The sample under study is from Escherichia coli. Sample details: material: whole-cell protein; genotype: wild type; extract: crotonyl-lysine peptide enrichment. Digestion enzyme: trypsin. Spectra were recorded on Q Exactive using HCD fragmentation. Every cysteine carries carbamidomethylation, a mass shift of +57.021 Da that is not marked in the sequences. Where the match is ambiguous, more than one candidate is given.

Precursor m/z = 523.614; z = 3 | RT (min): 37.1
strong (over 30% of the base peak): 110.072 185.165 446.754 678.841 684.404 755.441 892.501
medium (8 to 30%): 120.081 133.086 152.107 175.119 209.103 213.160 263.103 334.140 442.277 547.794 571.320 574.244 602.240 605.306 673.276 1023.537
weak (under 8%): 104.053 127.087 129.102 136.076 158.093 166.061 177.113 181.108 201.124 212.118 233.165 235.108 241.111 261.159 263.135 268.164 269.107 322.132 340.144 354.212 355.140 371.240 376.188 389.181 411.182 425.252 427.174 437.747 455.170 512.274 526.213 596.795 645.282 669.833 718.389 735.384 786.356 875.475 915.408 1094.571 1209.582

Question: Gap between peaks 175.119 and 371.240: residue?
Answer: Delta = 196.121; match: lysine (K) with crotonylation (residue mass 196.121).

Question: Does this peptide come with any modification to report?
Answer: Yes, list crotonylation on K12.

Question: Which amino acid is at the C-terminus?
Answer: R, that is, arginine.

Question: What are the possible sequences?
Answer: VIFDAMHALEAK(cr)R
Posterior probability: 99%
Also possible: n/a

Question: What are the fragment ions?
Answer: 104.053 (M immonium), 110.072 (H immonium), 120.081 (F immonium), 158.093 (y_1-NH3), 175.119 (y_1), 181.108 (HA-CO internal), 185.165 (a_2), 209.103 (HA internal), 213.160 (b_2), 233.165 (IF-CO internal), 235.108 (FD-CO internal), 241.111 (MH-CO internal), 261.159 (IF internal), 263.103 (FD internal), 268.164 (AK(cr) internal), 269.107 (MH internal), 334.140 (FDA internal), 340.144 (AMH internal), 354.212 (y_2-NH3), 371.240 (y_2), 376.188 (IFD internal), 411.182 (AMHA internal), 425.252 (y_3-NH3), 437.747 (y_7-H2O++), 442.277 (y_3), 446.754 (y_7++), 455.170 (DAMH internal), 512.274 (y_8++), 547.794 (y_9++), 571.320 (y_4), 596.795 (y_10-NH3++), 605.306 (y_10++), 669.833 (y_11-H2O++), 678.841 (y_11++), 684.404 (y_5), 735.384 (y_12++), 755.441 (y_6), 875.475 (y_7-NH3), 892.501 (y_7), 1023.537 (y_8), 1094.571 (y_9)

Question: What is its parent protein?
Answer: PEP-dependent dihydroxyacetone kinase, phosphoryl donor subunit DhaM (dhaM, P37349), residues 120 to 132.

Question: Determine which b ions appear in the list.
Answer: b2.